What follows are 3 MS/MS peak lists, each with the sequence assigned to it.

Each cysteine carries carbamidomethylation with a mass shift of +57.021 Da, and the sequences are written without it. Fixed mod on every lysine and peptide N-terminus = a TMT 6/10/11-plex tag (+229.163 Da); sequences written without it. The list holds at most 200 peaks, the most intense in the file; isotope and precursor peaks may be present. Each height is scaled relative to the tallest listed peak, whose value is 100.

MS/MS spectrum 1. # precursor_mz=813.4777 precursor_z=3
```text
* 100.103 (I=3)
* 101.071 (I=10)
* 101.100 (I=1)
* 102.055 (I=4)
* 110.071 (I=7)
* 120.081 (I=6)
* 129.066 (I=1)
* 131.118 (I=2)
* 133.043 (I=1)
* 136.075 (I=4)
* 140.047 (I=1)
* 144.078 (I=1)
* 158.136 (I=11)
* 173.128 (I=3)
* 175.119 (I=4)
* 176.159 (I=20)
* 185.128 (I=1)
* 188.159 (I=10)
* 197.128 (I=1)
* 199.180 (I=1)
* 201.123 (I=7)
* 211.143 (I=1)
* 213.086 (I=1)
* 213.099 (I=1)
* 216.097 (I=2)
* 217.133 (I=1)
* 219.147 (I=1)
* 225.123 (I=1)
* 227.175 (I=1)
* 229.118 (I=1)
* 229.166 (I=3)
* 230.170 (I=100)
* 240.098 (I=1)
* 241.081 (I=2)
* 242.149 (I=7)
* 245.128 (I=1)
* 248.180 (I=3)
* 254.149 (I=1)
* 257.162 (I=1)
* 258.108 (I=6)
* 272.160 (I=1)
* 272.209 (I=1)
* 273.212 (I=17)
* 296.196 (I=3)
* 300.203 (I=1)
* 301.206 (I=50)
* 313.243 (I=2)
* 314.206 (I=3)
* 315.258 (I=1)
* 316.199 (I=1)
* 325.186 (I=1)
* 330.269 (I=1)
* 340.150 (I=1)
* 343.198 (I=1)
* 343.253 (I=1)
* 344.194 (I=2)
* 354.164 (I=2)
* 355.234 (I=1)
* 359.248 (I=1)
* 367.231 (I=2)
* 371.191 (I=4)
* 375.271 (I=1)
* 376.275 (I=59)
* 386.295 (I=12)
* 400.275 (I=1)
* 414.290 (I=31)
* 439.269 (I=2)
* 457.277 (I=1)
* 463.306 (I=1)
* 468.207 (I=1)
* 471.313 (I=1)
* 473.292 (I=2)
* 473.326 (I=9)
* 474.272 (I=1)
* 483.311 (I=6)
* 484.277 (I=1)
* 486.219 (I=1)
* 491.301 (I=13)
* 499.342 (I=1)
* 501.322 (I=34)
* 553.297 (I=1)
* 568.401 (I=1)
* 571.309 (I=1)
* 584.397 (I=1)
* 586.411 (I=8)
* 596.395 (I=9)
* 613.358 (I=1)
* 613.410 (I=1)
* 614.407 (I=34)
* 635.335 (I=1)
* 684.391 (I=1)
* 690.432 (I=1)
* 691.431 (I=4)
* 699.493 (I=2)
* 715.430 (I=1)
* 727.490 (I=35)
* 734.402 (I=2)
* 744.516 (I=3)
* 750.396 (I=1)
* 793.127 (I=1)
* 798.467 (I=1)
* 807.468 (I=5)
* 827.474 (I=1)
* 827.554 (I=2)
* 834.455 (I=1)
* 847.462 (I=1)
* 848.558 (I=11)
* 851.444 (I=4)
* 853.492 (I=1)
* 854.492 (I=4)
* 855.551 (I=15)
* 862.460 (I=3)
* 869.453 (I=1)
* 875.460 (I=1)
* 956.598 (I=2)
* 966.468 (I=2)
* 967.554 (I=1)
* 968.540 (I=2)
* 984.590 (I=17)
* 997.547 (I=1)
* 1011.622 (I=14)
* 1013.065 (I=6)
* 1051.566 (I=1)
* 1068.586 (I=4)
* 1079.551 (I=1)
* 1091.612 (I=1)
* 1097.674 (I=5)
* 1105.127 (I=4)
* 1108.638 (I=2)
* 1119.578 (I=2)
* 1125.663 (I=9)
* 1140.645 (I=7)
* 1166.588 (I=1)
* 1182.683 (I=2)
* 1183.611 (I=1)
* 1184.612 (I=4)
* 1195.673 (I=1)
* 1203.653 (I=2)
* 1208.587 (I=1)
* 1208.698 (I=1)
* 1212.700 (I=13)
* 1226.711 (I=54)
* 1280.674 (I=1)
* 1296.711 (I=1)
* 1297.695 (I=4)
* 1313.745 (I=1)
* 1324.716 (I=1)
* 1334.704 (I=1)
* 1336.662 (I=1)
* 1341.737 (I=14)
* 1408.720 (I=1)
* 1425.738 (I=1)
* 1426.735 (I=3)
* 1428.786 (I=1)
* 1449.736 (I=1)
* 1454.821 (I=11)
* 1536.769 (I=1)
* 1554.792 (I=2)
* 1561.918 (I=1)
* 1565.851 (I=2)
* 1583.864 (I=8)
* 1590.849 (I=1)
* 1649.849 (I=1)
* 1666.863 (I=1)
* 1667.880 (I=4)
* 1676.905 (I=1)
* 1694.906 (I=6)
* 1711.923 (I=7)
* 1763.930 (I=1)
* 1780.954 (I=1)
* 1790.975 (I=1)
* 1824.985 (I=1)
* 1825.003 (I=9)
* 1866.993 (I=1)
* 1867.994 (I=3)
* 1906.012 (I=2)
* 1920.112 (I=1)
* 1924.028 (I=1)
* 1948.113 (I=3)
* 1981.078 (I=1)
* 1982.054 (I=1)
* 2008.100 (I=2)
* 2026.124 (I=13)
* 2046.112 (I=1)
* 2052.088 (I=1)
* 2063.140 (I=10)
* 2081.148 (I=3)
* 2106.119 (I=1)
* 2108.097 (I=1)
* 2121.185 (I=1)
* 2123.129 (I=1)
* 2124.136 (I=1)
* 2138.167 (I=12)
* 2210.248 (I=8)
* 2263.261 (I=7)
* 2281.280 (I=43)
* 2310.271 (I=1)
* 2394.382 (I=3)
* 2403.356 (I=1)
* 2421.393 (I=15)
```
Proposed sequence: AISILQEIDTNYKDK - 99%
Modifications: only the fixed ones
Molecular formula: C101[13C]12H187N22[15N]3O33
Monoisotopic mass: 2437.4037 Da
Backbone bonds with an ion: 14 of 14
Termini: one end was not made by the enzyme
Residues the ladder does not order: none
Labelled peaks: 376.28 y(1), 491.30 y(2), 848.56 y(3), 1011.62 y(4), 1125.66 y(5), 1226.71 y(6), 1341.74 y(7), 1454.82 y(8), 1583.86 y(9), 1711.92 y(10), 1825.00 y(11), 1013.07 y(13)++, 301.21 b(1), 414.29 b(2), 501.32 b(3), 614.41 b(4), 727.49 b(5), 855.55 b(6), 984.59 b(7), 1097.67 b(8), 1212.70 b(9), 1313.75 b(10), 1590.85 b(12), 1948.11 b(13), 2063.14 b(14), 359.25 y(1)-NH3, 473.29 y(2)-H2O, 474.27 y(2)-NH3, 1108.64 y(5)-NH3, 1208.70 y(6)-H2O, 1324.72 y(7)-NH3, 1565.85 y(9)-H2O, 1694.91 y(10)-NH3, 847.46 y(10)-H2O++, 2008.10 y(13)-NH3, 2121.19 y(14)-NH3, 483.31 b(3)-H2O, 596.40 b(4)-H2O, 1195.67 b(9)-NH3, 1296.71 b(10)-NH3, 2046.11 b(14)-NH3, 273.21 a(1), 386.30 a(2), 473.33 a(3), 586.41 a(4), 699.49 a(5), 827.55 a(6), 956.60 a(7), 1920.11 a(13), 807.47 prec-H2O+++, 173.13 IS-CO internal, 199.18 IL-CO internal, 201.12 IS internal, 216.10 TN internal, 227.18 IL internal, 229.12 ID internal, 240.10 QE-H2O internal, 242.15 LQ internal, 258.11 QE internal, 296.20 ISI-H2O internal, 314.21 ISI internal, 355.23 ILQ internal, 371.19 LQE internal, 484.28 ILQE internal, 486.22 QEID internal, 750.40 NYKD internal, 101.07 Imm-Q, 102.06 Imm-E, 136.08 Imm-Y, 230.17 tag ion

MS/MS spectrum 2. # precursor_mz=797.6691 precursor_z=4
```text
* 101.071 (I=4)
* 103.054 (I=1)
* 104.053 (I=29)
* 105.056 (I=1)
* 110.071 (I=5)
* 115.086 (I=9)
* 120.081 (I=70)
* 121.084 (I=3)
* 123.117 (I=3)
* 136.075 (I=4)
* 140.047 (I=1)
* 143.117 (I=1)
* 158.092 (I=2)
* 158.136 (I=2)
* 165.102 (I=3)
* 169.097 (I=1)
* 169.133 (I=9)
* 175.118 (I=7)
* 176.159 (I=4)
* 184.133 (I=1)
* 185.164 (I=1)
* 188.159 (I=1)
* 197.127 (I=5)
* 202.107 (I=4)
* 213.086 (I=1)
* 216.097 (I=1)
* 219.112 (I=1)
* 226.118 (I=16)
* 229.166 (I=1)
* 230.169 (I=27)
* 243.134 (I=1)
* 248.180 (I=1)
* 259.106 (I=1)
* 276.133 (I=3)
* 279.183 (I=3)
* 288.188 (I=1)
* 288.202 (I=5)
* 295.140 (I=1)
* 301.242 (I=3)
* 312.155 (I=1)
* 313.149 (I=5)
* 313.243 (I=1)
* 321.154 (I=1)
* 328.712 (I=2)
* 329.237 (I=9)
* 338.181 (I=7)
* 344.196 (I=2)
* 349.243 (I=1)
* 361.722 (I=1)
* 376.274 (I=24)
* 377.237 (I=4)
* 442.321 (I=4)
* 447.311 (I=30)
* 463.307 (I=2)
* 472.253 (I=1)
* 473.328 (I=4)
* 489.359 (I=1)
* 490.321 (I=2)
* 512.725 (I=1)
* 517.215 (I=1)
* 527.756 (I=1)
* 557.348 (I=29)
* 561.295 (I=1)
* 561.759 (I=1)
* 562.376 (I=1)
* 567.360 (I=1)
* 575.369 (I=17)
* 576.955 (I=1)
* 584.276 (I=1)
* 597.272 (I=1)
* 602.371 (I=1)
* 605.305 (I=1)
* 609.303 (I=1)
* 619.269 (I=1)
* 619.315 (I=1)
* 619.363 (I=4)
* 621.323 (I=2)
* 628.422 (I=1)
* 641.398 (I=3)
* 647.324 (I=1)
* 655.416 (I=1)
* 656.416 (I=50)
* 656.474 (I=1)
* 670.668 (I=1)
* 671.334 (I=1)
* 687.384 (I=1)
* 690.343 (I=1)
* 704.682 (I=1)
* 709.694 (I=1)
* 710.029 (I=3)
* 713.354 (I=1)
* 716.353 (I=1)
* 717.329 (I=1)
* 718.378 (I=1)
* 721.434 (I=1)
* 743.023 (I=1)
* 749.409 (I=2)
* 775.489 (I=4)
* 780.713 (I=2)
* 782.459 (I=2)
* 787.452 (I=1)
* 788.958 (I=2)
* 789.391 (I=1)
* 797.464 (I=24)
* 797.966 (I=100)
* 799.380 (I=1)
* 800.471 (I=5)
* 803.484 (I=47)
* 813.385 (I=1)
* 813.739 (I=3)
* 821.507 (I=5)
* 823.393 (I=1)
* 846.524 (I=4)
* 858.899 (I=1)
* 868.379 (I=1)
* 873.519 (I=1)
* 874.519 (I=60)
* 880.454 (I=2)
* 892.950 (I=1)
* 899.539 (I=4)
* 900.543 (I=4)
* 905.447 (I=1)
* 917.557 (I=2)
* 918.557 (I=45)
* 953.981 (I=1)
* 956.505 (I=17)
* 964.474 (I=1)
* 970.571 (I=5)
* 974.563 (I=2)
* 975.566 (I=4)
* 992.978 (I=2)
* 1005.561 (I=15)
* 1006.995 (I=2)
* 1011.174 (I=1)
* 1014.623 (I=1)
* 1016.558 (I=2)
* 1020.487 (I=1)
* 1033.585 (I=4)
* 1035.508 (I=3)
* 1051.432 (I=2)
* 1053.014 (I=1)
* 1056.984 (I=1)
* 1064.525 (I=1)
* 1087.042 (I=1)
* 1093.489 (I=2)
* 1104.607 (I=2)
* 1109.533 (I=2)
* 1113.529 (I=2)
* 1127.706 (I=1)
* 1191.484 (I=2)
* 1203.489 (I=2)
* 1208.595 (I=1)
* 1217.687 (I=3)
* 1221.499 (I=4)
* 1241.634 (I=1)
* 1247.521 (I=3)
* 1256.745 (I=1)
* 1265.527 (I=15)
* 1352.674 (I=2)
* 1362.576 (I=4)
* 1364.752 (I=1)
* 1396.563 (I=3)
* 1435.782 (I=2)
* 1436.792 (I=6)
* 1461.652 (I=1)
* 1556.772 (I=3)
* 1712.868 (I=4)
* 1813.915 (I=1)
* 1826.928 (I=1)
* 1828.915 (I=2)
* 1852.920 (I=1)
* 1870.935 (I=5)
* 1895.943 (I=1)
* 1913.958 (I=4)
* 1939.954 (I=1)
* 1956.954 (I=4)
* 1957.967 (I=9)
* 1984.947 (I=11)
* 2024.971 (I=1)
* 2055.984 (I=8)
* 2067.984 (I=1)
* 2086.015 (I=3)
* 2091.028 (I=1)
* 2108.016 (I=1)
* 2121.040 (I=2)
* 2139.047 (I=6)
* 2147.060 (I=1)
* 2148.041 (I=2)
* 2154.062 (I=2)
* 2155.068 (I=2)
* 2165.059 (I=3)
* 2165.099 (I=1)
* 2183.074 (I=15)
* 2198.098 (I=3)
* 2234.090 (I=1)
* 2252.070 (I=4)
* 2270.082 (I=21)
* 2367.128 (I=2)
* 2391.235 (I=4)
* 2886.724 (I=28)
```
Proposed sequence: VIDVFAMPQSGTGVSVEAVDPVFQAK, carrying a potassium ion in place of a proton (+37.956 Da) at an undetermined site - 90%
Labelled peaks: 376.27 y(1), 447.31 y(2), 575.37 y(3), 288.19 y(3)++, 361.72 y(4)++, 821.51 y(5), 918.56 y(6), 1033.59 y(7), 1556.77 y(12), 1712.87 y(14), 1813.92 y(15), 1870.94 y(16), 1957.97 y(17), 2086.02 y(18), 2183.07 y(19), 329.24 b(1), 442.32 b(2), 557.35 b(3), 656.42 b(4), 803.48 b(5), 874.52 b(6), 1005.56 b(7), 1984.95 b(17), 2055.98 b(18), 2270.08 b(20), 2367.13 b(21), 1016.56 y(7)-NH3, 1352.67 y(10)-H2O, 1852.92 y(16)-H2O, 1939.95 y(17)-H2O, 2165.06 y(19)-H2O, 2252.07 b(20)-H2O, 301.24 a(1), 628.42 a(4), 775.49 a(5), 846.52 a(6), 1956.95 a(17), 169.13 PV-CO internal, 197.13 PV internal, 213.09 DP internal, 216.10 QS internal, 219.11 FA internal, 226.12 PQ internal, 276.13 FQ internal, 295.14 PQS-H2O internal, 312.16 VDP internal, 313.15 PQS internal, 344.20 PVF internal, 472.25 PVFQ internal, 101.07 Imm-Q, 104.05 Imm-M, 120.08 Imm-F, 230.17 tag ion, 105.06 Imm-M M+1, 121.08 Imm-F M+1

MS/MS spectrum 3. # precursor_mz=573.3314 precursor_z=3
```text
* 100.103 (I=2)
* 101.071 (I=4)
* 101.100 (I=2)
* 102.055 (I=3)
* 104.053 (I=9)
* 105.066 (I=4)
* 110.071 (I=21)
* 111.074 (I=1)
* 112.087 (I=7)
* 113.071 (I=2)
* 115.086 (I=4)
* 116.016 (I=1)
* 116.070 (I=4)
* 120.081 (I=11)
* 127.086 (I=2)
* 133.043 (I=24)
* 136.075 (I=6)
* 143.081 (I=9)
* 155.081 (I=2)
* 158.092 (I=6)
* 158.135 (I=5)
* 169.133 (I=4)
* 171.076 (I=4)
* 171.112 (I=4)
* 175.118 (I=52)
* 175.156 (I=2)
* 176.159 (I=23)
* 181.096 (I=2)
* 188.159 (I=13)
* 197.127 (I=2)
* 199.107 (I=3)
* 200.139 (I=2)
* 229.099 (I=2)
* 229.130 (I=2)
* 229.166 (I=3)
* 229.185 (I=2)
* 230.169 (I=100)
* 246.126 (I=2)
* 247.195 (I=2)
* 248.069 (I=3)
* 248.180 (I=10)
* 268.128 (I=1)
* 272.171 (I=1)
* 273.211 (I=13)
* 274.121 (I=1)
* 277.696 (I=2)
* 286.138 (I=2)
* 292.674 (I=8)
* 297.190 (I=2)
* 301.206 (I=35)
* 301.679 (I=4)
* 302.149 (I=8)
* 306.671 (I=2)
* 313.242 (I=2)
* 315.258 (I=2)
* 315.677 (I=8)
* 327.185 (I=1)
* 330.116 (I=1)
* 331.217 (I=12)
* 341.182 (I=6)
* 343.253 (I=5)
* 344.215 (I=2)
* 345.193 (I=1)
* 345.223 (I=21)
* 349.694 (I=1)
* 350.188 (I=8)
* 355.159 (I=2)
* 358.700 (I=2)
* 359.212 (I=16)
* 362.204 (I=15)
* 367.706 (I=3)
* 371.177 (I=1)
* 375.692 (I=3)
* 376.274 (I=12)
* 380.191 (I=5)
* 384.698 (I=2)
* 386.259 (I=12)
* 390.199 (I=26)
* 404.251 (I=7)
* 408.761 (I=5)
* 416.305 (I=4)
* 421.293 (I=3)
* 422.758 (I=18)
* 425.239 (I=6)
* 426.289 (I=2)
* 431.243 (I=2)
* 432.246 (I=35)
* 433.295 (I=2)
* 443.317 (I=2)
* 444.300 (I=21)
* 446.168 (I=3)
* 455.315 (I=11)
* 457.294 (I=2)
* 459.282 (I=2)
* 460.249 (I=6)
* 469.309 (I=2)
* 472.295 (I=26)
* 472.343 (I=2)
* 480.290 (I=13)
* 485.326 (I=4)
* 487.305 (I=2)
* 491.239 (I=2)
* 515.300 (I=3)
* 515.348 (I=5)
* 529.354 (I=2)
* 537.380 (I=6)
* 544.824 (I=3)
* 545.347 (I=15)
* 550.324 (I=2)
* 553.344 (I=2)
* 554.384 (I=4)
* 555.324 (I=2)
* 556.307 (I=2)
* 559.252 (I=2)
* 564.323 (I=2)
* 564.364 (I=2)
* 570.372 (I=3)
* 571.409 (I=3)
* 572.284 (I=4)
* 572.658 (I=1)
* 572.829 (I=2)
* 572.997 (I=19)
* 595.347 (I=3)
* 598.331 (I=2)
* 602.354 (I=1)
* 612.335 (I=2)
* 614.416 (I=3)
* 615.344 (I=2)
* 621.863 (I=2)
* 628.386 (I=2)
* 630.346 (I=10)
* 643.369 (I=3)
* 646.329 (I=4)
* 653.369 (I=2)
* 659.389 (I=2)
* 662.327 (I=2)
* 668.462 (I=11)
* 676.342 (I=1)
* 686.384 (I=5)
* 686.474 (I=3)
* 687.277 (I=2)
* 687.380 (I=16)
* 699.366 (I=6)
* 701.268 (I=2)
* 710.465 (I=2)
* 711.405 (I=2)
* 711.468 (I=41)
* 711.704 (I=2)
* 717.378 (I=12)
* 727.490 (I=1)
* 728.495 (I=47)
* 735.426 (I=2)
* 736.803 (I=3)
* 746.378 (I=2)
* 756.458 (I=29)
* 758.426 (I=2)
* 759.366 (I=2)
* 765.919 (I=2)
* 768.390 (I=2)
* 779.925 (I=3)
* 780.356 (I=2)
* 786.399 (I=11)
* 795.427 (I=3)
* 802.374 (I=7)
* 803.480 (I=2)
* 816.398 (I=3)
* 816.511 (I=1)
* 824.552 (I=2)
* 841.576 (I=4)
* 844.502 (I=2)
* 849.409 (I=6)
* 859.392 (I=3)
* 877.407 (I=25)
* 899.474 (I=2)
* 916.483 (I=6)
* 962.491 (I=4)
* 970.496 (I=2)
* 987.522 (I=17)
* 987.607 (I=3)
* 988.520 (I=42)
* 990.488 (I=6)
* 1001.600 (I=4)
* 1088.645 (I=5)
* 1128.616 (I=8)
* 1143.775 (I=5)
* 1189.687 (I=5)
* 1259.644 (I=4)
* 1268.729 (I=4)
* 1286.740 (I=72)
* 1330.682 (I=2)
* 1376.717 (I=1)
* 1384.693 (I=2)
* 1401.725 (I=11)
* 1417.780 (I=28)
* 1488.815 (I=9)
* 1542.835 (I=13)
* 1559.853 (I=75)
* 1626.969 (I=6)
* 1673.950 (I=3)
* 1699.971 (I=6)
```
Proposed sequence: AMPTSCIPVKR - 99%
Modifications: only the fixed ones
Molecular formula: C69[13C]8H134N18[15N]2O19S2
Monoisotopic mass: 1716.9785 Da
Backbone bonds with an ion: 8 of 10
Termini: one end was not made by the enzyme
Residues the ladder does not order: P8-K10
Labelled peaks: 175.12 y(1), 728.50 y(4), 841.58 y(5), 421.29 y(5)++, 1001.60 y(6), 1088.65 y(7), 544.82 y(7)++, 1189.69 y(8), 595.35 y(8)++, 1286.74 y(9), 1417.78 y(10), 301.21 b(1), 432.25 b(2), 630.35 b(4), 717.38 b(5), 877.41 b(6), 990.49 b(7), 158.09 y(1)-NH3, 515.35 y(2)-NH3, 614.42 y(3)-NH3, 711.47 y(4)-NH3, 824.55 y(5)-NH3, 1268.73 y(9)-H2O, 612.34 b(4)-H2O, 699.37 b(5)-H2O, 859.39 b(6)-H2O, 273.21 a(1), 404.25 a(2), 602.35 a(4), 849.41 a(6), 962.49 a(7), 268.13 PTS-H2O internal, 286.14 PTS internal, 446.17 PTSC internal, 554.38 PVK internal, 559.25 PTSCI internal, 104.05 Imm-M, 112.09 Imm-R-NH3, 133.04 Imm-C(cam), 230.17 tag ion

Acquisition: The sample was taken from Nematostella vectensis. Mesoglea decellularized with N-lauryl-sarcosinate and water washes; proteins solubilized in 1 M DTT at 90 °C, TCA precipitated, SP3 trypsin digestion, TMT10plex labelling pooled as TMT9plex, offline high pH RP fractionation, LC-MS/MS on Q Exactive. The peptides come from proteins digested with trypsin. The data come from Q Exactive.